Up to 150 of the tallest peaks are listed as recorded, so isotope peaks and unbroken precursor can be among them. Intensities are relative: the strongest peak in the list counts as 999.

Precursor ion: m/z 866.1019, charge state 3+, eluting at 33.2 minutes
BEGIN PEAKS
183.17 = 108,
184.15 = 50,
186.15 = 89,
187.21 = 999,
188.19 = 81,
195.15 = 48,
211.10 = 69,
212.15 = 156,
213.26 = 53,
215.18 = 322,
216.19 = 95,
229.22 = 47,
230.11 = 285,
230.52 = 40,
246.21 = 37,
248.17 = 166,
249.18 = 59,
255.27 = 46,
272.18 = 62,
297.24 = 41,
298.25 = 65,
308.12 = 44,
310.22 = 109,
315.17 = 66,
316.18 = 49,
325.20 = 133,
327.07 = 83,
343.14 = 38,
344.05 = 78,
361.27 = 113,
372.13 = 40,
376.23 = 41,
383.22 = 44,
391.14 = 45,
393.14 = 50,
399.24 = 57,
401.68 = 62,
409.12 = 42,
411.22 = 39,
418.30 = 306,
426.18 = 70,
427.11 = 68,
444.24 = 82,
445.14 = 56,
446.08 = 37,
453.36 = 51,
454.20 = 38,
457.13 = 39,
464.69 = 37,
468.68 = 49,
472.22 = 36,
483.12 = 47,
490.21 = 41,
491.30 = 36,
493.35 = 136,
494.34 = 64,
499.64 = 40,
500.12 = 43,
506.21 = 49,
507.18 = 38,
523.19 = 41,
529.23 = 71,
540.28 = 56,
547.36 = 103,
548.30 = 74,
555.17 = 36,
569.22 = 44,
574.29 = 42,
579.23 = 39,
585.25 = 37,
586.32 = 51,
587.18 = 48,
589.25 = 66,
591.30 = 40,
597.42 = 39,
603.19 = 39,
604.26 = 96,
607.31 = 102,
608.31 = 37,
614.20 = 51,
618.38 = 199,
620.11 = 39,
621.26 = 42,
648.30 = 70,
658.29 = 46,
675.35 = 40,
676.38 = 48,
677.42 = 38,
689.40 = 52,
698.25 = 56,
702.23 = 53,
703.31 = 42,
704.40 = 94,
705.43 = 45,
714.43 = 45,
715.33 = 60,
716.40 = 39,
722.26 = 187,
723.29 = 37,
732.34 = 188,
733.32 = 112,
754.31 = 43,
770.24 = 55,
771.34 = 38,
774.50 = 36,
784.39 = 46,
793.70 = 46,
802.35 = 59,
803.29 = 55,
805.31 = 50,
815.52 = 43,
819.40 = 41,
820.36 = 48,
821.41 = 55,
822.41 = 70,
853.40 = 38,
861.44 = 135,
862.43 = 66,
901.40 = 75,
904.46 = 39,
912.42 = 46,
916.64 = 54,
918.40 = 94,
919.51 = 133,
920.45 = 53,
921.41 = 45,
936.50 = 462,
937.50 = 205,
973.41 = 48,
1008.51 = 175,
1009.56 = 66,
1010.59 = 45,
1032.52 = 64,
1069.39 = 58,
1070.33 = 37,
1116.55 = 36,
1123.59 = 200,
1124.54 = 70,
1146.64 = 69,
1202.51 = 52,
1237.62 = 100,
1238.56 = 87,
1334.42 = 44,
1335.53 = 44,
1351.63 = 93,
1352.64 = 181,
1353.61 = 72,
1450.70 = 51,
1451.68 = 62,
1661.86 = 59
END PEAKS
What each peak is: 248.17 [y2], 361.27 [y3], 418.30 [y4], 547.36 [y5], 618.38 [y6], 732.34 [y7], 861.44 [y8], 1008.51 [y9], 1123.59 [y10], 1237.62 [y11], 1351.63 [y12], 1450.70 [y13], 215.18 [b2], 444.24 [b4], 607.31 [b5], 822.41 [b7], 936.50 [b8], 1146.64 [b10], 230.11 [y2-H2O], 714.43 [y7-H2O], 918.40 [b8-H2O], 919.51 [b8-NH3], 187.21 [a2], 608.31 [b5 13C], 733.32 [y7 13C], 862.43 [y8 13C], 920.45 [b8-NH3 13C], 937.50 [b8 13C], 1009.56 [y9 13C], 1124.54 [y10 13C], 1238.56 [y11 13C]
Hits:
- TLTQYSKNPLVNNDFENAEGLTK (very strong, 99%)
PTMs: none | Error: +0.9 ppm | Explained intensity: 44% | Cleavages seen: 17 of 22 | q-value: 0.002 | Protein's organism: Chlamydomonas reinhardtii

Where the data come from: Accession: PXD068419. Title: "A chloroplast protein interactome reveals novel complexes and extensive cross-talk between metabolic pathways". Sample species: Chlamydomonas reinhardtii. Conditions of this sample: material: cells; genotype: expressing Venus-3xFLAG-tagged chloroplast protein; treatment: anti-FLAG affinity purification; medium: TP medium, air bubbling, 150 umol photons m-2 s-1 light; extract: FLAG pull-down eluate, in-gel tryptic digest. Digestion was done with trypsin. The spectra were recorded on Orbitrap Fusion Lumos. Fragment m/z values are accurate only to about 0.5.